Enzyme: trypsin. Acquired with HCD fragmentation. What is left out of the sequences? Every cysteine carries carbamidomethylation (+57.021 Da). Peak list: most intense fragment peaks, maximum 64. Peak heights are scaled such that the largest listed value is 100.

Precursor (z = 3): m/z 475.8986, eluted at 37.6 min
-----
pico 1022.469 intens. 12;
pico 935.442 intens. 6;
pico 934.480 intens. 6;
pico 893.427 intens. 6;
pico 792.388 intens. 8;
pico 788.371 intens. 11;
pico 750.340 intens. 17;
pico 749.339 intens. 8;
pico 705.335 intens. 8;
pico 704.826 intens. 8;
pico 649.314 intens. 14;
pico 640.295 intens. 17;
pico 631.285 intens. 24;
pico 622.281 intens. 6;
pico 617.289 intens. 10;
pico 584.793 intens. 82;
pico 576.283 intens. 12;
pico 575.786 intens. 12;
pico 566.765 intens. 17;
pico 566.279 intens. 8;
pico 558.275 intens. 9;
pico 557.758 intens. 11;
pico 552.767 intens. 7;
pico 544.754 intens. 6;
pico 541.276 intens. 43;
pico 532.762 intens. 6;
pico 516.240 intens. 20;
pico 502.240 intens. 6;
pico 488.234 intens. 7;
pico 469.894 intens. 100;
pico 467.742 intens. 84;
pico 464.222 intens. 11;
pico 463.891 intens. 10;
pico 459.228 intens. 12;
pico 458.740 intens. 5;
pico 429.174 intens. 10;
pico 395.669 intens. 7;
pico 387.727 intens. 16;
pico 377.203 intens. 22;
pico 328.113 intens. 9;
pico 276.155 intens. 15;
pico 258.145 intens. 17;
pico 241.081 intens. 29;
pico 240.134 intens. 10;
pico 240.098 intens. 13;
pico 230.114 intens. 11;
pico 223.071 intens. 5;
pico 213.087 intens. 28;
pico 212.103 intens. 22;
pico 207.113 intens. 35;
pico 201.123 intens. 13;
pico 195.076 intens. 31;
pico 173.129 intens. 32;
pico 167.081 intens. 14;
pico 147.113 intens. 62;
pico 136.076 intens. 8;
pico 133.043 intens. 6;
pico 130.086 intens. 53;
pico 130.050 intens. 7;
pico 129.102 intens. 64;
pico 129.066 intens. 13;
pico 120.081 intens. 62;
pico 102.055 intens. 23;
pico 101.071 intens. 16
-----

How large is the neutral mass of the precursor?
The expression (m/z − 1.00728) × 3 evaluates to 1424.674 Da.

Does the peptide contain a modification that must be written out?
Modifications to report: none.

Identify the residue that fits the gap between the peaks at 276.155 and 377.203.
The gap is 101.048, which matches threonine (T), residue mass 101.048.

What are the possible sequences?
QESFCRLQTEK - 99%

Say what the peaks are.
[(101.07, "a(1)+"), (102.06, "E immonium"), (120.08, "F immonium"), (129.10, "y(1)-H2O+"), (130.09, "y(1)-NH3+"), (133.04, "C(cam) immonium"), (147.11, "y(1)+"), (230.11, "a(2)+"), (240.10, "b(2)-H2O+"), (241.08, "b(2)-NH3+"), (258.15, "y(2)-H2O+"), (276.16, "y(2)+"), (328.11, "b(3)-NH3+"), (377.20, "y(3)+"), (387.73, "y(6)++"), (395.67, "b(6)-H2O++"), (458.74, "y(7)-H2O++"), (459.23, "y(7)-NH3++"), (467.74, "y(7)++"), (469.89, "prec-H2O+++"), (488.23, "y(4)-NH3+"), (516.24, "b(8)-H2O++"), (532.76, "y(8)-NH3++"), (541.28, "y(8)++"), (566.77, "b(9)-H2O++"), (575.79, "y(9)-H2O++"), (576.28, "y(9)-NH3++"), (584.79, "y(9)++"), (631.29, "b(10)-H2O++"), (640.30, "b(10)++"), (649.31, "y(10)++"), (934.48, "y(7)+")]

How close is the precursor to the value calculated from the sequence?
That is an error of +1.5 ppm, since the calculated m/z is 475.8979.

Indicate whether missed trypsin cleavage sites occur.
1, after R6.

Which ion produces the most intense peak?
The identity of the m/z 469.894 peak is prec-H2O+++: the whole peptide after loss of water.

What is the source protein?
GRIP1-associated protein 1 (GRIPAP1, Q4V328), residues 239 to 249.